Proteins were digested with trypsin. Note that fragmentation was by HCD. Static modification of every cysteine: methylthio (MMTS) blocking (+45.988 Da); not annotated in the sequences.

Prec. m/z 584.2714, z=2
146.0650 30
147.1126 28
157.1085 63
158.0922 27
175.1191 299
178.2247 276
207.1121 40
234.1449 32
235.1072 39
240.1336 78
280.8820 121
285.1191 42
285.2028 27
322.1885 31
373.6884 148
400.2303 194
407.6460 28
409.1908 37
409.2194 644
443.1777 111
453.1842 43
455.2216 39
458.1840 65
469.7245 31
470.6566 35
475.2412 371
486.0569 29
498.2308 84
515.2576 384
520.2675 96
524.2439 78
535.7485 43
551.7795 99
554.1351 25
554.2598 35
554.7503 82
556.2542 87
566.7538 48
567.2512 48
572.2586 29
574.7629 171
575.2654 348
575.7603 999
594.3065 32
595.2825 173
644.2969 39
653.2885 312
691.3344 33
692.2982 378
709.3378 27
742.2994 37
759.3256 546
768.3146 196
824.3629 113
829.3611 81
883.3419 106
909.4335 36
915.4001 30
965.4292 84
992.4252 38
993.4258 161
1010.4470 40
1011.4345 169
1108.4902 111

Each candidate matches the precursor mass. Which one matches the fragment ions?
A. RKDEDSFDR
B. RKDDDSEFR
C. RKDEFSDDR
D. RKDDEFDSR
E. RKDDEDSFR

The peptide is RKDDEDSFR (E). The b and y ions that match come to 9 for A, 10 for B, 7 for C, 11 for D and 14 for E.

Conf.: firm, 99%
Assigned peaks: parent-NH3++ at 575.7603, y3 at 409.2194, b6 at 759.3256, b4 at 515.2576, parent-H2O++ at 575.2654, y5 at 653.2885, y1 at 175.1191, y6 at 768.3146, b3 at 400.2303, y8 at 1011.4345, b8 at 993.4258, y7 at 883.3419, a8 at 965.4292, b4-NH3 at 498.2308, y4 at 524.2439, y1-H2O at 157.1085, internal-SF-CO at 207.1121, internal-SF at 235.1072, b5 at 644.2969, b6-NH3 at 742.2994, y2 at 322.1885, b2 at 285.2028, y1-NH3 at 158.0922